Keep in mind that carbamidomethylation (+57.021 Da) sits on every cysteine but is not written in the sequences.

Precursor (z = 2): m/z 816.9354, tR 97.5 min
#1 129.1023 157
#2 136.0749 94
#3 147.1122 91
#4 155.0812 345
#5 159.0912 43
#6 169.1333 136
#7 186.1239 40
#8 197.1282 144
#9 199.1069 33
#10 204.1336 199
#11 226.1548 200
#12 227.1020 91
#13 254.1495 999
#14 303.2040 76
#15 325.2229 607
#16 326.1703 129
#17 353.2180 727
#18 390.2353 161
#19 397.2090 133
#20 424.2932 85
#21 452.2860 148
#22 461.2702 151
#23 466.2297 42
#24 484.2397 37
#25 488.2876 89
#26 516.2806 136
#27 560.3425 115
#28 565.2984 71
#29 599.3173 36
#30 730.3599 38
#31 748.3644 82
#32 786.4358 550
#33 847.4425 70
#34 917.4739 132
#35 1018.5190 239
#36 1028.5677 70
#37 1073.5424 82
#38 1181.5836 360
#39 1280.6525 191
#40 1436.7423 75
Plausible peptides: {"VPGVVYTMPEVASVGK": "firm, 99%"}
Chemical formula: C74H121N17O22S
Error: -1.9 ppm
Intensity explained: 93%
Backbone bonds with an ion: 13 of 15
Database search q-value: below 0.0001
Neutral mass: 1631.856 Da
Assignments: b3 (254.1495) | b4 (353.2180) | a4 (325.2229) | y8 (786.4358) | y11 (1181.5836) | internal PG (155.0812) | y10 (1018.5190) | a3 (226.1548) | y2 (204.1336) | y12 (1280.6525) | y4 (390.2353) | y1-H2O (129.1023) | y5 (461.2702) | b5 (452.2860) | b2 (197.1282) | a2 (169.1333) | internal PGVVY (516.2806) | internal PEVA (397.2090) | y9 (917.4739) | internal PEV (326.1703) | y6 (560.3425) | immonium Y (136.0749) | internal PE (227.1020) | y1 (147.1122) | a5 (424.2932) | b10 (1073.5424) | y3 (303.2040) | y14 (1436.7423) | b8 (847.4425) | y2-H2O (186.1239) | internal PEVAS (484.2397) | internal PE-CO (199.1069)

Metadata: The sample was sourced from Glycine max. Sample conditions: material: leaf; setting: growth chamber, vermiculite; time: 28 days after planting. Proteolytic enzyme: trypsin. Data were collected on Q Exactive HF.